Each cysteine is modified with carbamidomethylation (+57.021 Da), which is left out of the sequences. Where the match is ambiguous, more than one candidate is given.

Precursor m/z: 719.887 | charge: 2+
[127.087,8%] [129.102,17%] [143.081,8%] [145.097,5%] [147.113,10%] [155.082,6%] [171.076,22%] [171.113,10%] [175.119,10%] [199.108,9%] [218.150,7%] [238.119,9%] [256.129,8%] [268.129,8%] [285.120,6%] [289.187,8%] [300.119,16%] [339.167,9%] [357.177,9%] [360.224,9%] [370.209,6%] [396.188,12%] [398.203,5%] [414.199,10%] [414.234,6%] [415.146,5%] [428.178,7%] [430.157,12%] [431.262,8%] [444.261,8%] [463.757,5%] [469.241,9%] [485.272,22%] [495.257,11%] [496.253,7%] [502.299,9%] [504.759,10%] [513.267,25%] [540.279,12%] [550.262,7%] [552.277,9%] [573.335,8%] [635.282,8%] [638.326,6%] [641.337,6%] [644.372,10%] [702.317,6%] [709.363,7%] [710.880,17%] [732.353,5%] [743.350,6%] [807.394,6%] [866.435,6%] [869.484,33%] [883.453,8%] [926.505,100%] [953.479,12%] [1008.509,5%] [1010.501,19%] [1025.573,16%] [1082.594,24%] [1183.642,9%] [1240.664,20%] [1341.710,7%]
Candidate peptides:
1. PTGTGVGPQAAAAAAAK 0.99
Modifications: none
Molecular formula: C61H103N19O21
Matched intensity: 67%
Bond coverage: 15 of 16
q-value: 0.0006
Organism: Homo sapiens
Neutral mass: 1437.759 Da
Peak labels:
[127.087,8%] [internal GP-CO] [129.102,17%] [y(1)-H2O] [143.081,8%] [internal AA] [145.097,5%] [n/a] [147.113,10%] [y(1)] [155.082,6%] [internal GP] [171.076,22%] [n/a] [171.113,10%] [a(2)] [175.119,10%] [n/a] [199.108,9%] [b(2)] [218.150,7%] [y(2)] [238.119,9%] [b(3)-H2O] [256.129,8%] [b(3)] [268.129,8%] [n/a] [285.120,6%] [n/a] [289.187,8%] [y(3)] [300.119,16%] [n/a] [339.167,9%] [b(4)-H2O] [357.177,9%] [b(4)] [360.224,9%] [y(4)] [370.209,6%] [n/a] [396.188,12%] [b(5)-H2O] [398.203,5%] [n/a] [414.199,10%] [b(5)] [414.234,6%] [y(5)-NH3] [415.146,5%] [n/a] [428.178,7%] [n/a] [430.157,12%] [n/a] [431.262,8%] [y(5)] [444.261,8%] [n/a] [463.757,5%] [y(11)++] [469.241,9%] [n/a] [485.272,22%] [y(6)-NH3] [495.257,11%] [b(6)-H2O] [496.253,7%] [n/a] [502.299,9%] [y(6)] [504.759,10%] [n/a] [513.267,25%] [b(6)] [540.279,12%] [n/a] [550.262,7%] [n/a] [552.277,9%] [b(7)-H2O] [573.335,8%] [y(7)] [635.282,8%] [n/a] [638.326,6%] [n/a] [641.337,6%] [n/a] [644.372,10%] [y(8)] [702.317,6%] [n/a] [709.363,7%] [n/a] [710.880,17%] [prec-H2O++] [732.353,5%] [n/a] [743.350,6%] [n/a] [807.394,6%] [n/a] [866.435,6%] [b(10)] [869.484,33%] [y(10)] [883.453,8%] [n/a] [926.505,100%] [y(11)] [953.479,12%] [n/a] [1008.509,5%] [b(12)] [1010.501,19%] [n/a] [1025.573,16%] [y(12)] [1082.594,24%] [y(13)] [1183.642,9%] [y(14)] [1240.664,20%] [y(15)] [1341.710,7%] [y(16)]

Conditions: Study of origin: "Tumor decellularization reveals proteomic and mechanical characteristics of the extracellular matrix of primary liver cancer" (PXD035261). The sample was obtained from Homo sapiens. Proteins were proteolysed with trypsin. Mass spectrometer Orbitrap Fusion Lumos, fragmentation HCD.